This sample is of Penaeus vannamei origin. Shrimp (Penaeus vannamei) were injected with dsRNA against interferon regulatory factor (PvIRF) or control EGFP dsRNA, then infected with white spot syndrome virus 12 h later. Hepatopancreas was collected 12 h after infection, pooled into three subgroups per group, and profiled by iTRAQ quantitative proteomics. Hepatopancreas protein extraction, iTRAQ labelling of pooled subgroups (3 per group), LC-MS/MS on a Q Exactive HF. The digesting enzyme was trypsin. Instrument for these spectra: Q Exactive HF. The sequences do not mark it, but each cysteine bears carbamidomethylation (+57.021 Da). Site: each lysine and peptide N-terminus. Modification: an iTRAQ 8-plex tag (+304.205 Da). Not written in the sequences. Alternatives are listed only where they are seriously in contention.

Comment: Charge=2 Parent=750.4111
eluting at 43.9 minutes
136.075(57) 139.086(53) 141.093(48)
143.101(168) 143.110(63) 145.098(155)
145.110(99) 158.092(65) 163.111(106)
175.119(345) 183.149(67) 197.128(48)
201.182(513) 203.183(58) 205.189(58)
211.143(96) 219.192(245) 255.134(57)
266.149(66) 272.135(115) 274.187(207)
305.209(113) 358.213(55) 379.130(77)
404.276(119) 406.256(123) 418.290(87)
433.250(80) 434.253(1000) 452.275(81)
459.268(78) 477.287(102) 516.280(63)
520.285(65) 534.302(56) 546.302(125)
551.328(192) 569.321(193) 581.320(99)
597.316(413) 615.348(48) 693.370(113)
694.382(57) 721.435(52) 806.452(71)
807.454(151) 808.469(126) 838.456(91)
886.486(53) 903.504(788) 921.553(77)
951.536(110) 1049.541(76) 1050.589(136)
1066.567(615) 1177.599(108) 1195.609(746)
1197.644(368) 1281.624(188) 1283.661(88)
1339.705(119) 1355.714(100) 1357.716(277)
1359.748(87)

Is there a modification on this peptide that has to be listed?
No, nothing to report.

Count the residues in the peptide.
Residue count: 10.

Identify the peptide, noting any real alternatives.
  EYPLFSAVNR	99%

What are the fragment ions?
175.12 y1 +R; 459.27 y4 +AVN; 546.30 y5 +S; 693.37 y6 +F; 806.45 y7 +L; 903.50 y8 +P; 1066.57 y9 +Y; 434.25 b1 +E; 597.32 b2 +Y; 807.45 b4 +PL; 158.09 y1-NH3; 272.14 y2-NH3; 886.49 y8-NH3; 1049.54 y9-NH3; 406.26 a1; 569.32 a2; 183.15 int. PL-CO; 211.14 int. PL; 358.21 int. PLF; 516.28 int. PLFSA; 615.35 int. PLFSAV; 136.08 imm(Y)

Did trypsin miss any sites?
None were missed.

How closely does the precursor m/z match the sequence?
Compared with the calculated m/z (750.4116), the error amounts to -0.7 ppm.

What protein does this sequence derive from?
Putative aminopeptidase W07G4.4 (C7M84_016655, A0A3R7M2D5), residues 132 to 141.